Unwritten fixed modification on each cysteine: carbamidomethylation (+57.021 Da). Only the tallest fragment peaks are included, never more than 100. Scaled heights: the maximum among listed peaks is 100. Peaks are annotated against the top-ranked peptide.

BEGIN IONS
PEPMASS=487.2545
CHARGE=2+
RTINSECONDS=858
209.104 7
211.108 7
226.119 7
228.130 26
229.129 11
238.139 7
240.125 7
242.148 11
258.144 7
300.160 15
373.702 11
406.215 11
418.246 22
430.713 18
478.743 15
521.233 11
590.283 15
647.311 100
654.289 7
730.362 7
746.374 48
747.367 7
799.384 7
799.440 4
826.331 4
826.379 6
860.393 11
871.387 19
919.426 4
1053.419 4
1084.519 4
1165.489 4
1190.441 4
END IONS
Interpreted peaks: y6 647.311 | y7 746.374 | b2 228.130 | y3 418.246 | y8 2+ 430.713 | p-NH3 2+ 478.743 | y5 590.283 | b2-NH3 211.108 | b8 799.384
Top hit: LNVGGDKDR
Match confidence: secure, 99%
Modified residues: none; Formula: C39H68N14O15; Calculated monoisotopic mass: 972.4989 Da; Precursor error: -4.5 ppm; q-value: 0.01; Residues the ladder does not order: G5-D6, K7-D8

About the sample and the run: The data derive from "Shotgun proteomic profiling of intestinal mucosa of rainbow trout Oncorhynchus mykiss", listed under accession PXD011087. Sample from Oncorhynchus mykiss. The sample: material: posterior intestinal mucosa; treatment: mock exposure (sterile tryptic soya broth); time: 3 days post exposure; extract: FASP tryptic digest. Proteolysis: trypsin. These spectra were measured on TripleTOF 5600.